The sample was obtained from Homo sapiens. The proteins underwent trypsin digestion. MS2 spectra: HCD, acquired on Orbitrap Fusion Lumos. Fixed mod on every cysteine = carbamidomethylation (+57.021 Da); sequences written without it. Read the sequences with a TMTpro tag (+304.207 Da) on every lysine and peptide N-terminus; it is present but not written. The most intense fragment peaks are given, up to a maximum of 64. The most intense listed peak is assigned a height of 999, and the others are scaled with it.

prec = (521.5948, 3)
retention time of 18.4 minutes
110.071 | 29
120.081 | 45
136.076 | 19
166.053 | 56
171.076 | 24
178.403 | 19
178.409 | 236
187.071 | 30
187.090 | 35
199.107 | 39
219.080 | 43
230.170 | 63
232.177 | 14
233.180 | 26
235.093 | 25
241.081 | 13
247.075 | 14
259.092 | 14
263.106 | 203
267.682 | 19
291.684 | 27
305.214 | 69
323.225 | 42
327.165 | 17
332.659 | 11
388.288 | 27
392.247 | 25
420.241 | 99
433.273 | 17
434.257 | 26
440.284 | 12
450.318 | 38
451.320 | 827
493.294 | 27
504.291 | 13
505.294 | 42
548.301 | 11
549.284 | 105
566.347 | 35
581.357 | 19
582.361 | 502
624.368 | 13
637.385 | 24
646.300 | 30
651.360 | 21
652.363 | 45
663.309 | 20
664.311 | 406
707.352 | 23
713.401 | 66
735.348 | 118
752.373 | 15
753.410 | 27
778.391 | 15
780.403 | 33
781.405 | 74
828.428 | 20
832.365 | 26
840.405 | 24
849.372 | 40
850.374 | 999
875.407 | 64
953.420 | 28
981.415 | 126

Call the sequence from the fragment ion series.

The precursor has m/z 521.5948 and charge 3+, which gives a neutral mass of 1561.763 Da.

y ladder from the C-terminus, baseline water + proton = 19.018:
y1 451.320: +432.302 = K(+304.21)
y2 582.361: +131.041 = M
y3 713.401: +131.040 = M
y4 828.428: +115.027 = D
Remainder from the last y ion to MH+: 734.34 = unidentified residues

In the b series, reading runs from the N-terminus and begins at a proton (1.007):
b1 420.241: +419.234 = D with the terminal +304.21
b2 549.284: +129.043 = E
b3 664.311: +115.027 = D
b4 735.348: +71.037 = A
b5 850.374: +115.026 = D
b6 981.415: +131.041 = M
Interval from the last b ion to the full peptide (MH+ less H2O): 563.34 = a gap that fits K(+304.21) + M (order open)

The peptide DEDADMMK is the match, with a theoretical mass of 1561.761 Da.

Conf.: high
Identified fragments: int DA (187.071) | int DM-CO (219.080) | int DM (247.075) | y2^2 (291.684) | whole tag (305.214) | a1 (392.247) | b1 (420.241) | y1 (451.320) | b2 (549.284) | y2 (582.361) | b3-H2O (646.300) | b3 (664.311) | a4 (707.352) | y3 (713.401) | b4 (735.348) | y4 (828.428) | b5-H2O (832.365) | b5 (850.374) | a6 (953.420) | b6 (981.415)